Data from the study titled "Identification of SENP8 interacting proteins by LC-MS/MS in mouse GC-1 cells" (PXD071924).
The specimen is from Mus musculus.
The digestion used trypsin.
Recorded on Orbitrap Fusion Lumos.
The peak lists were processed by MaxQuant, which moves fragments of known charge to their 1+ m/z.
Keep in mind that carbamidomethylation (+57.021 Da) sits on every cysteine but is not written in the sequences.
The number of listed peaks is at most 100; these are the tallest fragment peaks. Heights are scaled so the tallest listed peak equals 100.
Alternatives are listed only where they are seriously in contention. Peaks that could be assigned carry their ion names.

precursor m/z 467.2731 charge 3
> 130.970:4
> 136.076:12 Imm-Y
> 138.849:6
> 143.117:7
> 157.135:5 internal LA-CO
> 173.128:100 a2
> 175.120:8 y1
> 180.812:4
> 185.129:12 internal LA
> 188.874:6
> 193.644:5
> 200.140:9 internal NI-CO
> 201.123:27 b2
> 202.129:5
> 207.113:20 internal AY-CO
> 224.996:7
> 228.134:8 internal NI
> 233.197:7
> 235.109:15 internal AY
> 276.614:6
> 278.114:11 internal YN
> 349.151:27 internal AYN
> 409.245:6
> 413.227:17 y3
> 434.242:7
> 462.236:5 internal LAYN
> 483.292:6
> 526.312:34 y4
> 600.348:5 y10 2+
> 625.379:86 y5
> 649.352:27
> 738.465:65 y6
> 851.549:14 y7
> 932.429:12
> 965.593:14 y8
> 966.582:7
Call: SLAYNIIVLTHR (very high, 99%)
Elemental formula: C64H106N18O17 | Calculated mass: 1398.7983 Da | Protein: 2'-5'-oligoadenylate synthase-like protein 2 (Oasl2, Q9Z2F2) | Location: 118-129 | Organism: Mus musculus